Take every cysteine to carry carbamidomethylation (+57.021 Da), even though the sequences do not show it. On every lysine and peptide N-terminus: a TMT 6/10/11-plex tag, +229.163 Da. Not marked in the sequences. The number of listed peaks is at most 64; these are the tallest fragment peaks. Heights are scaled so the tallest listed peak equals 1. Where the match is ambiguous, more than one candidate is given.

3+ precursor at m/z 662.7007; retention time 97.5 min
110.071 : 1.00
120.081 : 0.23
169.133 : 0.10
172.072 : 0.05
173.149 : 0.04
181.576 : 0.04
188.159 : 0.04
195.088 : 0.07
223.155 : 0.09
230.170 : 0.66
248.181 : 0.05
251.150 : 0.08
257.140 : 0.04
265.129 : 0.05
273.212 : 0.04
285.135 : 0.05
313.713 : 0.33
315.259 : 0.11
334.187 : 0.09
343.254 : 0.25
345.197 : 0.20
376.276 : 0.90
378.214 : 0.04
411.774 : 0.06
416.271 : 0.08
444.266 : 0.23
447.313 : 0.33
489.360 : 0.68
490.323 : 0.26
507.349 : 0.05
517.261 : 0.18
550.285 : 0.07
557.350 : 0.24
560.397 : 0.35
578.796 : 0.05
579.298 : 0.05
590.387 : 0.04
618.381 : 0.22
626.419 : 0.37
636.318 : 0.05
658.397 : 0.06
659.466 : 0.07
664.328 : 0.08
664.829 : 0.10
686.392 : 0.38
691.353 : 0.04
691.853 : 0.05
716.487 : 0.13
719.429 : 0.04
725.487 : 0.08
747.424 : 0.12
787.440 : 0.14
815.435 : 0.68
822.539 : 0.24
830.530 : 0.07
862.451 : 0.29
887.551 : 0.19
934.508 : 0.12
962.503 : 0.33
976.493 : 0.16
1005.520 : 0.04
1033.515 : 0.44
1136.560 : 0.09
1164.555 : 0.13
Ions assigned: y1 +K = 376.276; y2 +L = 489.360; y3 +H = 626.419; y3^2 = 313.713; y4 +V = 725.487; y5 +P = 822.539; y5^2 = 411.774; b1 +L = 343.254; b2 +F = 490.323; b3 +Q = 618.381; b4 +E = 747.424; b5 +D = 862.451; b6 +N = 976.493; b7 +G = 1033.515; b8 +M = 1164.555; a1 = 315.259; a3 = 590.387; a4 = 719.429; a7 = 1005.520; a8 = 1136.560; int NG = 172.072; int HL-CO = 223.155; int HL = 251.150; int PVH = 334.187; imm. H = 110.071; imm. F = 120.081; intact tag = 230.170
Suggested sequence: LFQEDNGMPVHLK
ID confidence: 99%
PTMs: only the fixed ones
Formula: C84[13C]8H146N20[15N]2O24S
Explained intensity: 59%
Bonds covered: 12 of 12
From protein: Cytochrome c oxidase subunit 7A2, mitochondrial (Cox7a2, P48771)
Residues: 34-46

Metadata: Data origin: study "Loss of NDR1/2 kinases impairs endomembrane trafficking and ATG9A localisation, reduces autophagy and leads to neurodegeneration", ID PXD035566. Sample species: Mus musculus. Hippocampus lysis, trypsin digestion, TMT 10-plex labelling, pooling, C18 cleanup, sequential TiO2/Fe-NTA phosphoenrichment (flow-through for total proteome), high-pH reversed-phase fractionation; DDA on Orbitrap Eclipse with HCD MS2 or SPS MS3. Protein digestion was performed with trypsin. The mass spectrometer used was Orbitrap Eclipse, with HCD as the fragmentation method.